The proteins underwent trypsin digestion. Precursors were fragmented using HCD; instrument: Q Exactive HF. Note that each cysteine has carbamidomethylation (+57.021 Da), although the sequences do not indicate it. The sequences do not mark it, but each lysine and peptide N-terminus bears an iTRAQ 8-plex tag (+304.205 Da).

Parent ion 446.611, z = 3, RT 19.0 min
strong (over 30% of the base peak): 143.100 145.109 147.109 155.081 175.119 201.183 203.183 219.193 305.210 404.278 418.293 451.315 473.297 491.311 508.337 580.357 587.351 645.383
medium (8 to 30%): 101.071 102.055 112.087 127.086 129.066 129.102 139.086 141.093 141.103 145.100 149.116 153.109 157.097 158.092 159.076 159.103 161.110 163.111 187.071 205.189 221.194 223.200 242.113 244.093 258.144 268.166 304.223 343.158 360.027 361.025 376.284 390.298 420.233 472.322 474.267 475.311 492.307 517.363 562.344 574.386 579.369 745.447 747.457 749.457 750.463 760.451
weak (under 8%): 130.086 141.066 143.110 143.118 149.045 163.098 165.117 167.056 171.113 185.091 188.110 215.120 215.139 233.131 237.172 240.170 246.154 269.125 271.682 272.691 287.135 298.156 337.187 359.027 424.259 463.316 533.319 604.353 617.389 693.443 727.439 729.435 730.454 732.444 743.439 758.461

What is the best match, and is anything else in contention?
VSPGLEK - 0.99

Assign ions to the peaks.
y1 (451.315); y2 (580.357); y3 (693.443); y4 (750.463); y5 2+ (424.259); b1 (404.278); b2 (491.311); b4 (645.383); b5 (758.461); y2-H2O (562.344); y4-H2O (732.444); b2-H2O (473.297); a1 (376.284); a2 (463.316); a4 (617.389); SPG internal (242.113); PGL internal (268.166); immonium E (102.055); cleaved tag (305.210)